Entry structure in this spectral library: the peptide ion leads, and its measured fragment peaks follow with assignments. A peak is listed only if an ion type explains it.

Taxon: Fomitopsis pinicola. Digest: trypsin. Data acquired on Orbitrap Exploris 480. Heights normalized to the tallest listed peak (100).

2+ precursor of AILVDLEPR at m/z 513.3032
157.134	100	a2
175.119	27	y1
185.129	74	b2
255.144	15	y2-17
272.173	57	y2
298.214	27	b3
629.323	60	y5
728.401	51	y6
841.478	58	y7
Conf.: 99%